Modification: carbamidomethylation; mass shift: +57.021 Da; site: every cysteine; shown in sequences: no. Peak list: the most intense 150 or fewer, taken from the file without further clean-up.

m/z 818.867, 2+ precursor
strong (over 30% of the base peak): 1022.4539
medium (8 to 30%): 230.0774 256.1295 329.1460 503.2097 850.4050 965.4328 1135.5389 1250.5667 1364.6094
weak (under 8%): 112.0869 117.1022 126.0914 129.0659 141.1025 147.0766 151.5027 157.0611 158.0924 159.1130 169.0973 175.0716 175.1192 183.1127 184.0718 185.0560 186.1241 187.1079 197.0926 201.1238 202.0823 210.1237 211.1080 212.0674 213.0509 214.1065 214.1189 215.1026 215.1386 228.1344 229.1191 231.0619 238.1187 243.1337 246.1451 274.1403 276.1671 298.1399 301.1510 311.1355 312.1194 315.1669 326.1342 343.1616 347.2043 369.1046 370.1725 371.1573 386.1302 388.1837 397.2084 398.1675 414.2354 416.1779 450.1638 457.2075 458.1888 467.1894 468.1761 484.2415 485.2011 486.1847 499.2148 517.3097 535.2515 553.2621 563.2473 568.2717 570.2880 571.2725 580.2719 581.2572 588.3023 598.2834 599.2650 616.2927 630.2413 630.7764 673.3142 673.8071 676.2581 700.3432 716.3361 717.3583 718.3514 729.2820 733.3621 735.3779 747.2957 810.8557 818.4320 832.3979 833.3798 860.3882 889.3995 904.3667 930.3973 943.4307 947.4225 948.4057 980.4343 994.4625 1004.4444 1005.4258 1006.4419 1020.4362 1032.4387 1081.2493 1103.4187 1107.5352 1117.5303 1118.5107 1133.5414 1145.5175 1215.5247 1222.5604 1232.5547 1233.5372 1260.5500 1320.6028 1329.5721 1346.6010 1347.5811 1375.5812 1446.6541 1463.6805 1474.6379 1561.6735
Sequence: IGAVNCGDDRMLCR
ID confidence: 80%
Peak identities: imm(R-NH3) 112.0869; int GA 129.0659; y1-NH3 158.0924; y1 175.1192; int VN-CO 186.1241; int VN 214.1189; int GAV 228.1344; int DD 231.0619; y5-NH3 718.3514; y5 735.3779; y6-H2O 832.3979; y6-NH3 833.3798; y6 850.4050; y7-H2O 947.4225; y7-NH3 948.4057; y7 965.4328; y8-H2O 1004.4444; y8-NH3 1005.4258; y8 1022.4539

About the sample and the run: Derived from Homo sapiens. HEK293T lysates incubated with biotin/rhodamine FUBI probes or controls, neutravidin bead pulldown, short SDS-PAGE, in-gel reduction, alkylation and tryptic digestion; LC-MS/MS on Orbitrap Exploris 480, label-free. Recorded for this sample: strain: HEK293T; material: cell lysate pulldown; extract: neutravidin affinity pulldown. The protein sample was treated with trypsin for digestion. MS used: Orbitrap Exploris 480. Multiply charged fragments may be listed at their singly charged m/z, since the data were charge-deconvoluted.